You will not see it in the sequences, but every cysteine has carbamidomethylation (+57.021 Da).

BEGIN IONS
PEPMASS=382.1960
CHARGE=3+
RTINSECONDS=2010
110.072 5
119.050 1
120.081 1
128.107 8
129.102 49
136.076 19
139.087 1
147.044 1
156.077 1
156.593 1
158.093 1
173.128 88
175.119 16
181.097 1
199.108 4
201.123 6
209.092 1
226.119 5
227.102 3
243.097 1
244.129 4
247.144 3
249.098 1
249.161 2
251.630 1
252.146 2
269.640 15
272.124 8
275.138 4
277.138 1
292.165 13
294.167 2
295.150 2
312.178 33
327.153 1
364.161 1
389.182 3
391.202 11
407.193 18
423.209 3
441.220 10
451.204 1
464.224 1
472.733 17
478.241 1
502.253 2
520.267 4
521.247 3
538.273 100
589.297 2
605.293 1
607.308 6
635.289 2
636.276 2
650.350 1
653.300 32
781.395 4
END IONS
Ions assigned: 175.119 = y1+ +R, 312.178 = y2+ +H, 156.593 = y2++, 441.220 = y3+ +E, 538.273 = y4+ +P, 269.640 = y4++, 653.300 = y5+ +D, 327.153 = y5++, 781.395 = y6+ +K, 391.202 = y6++, 472.733 = y7++ +Y, 201.123 = b2+ +SI, 607.308 = b5+ +YKD, 158.093 = y1-NH3+, 294.167 = y2-H2O+, 295.150 = y2-NH3+, 423.209 = y3-H2O+, 520.267 = y4-H2O+, 521.247 = y4-NH3+, 635.289 = y5-H2O+, 636.276 = y5-NH3+, 464.224 = y7-NH3++, 589.297 = b5-H2O+, 173.128 = a2+, 199.108 = int PE-CO, 209.092 = int PE-H2O, 227.102 = int PE, 244.129 = int KD, 292.165 = int YK, 364.161 = int PEH, 407.193 = int YKD, 110.072 = imm. H, 136.076 = imm. Y
Potential peptides:
- SIYKDPEHR	99%
PTMs: none
Formula: C50H77N15O16
Mass error: -1.0 ppm
Intensity explained: 81%
Source protein: Uronyl 2-sulfotransferase (UST, Q9Y2C2)
Location: 307-315
Taxon: Homo sapiens
Residues the ladder does not order: S1-I2

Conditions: Species: Homo sapiens. MS2 fragmentation method: HCD.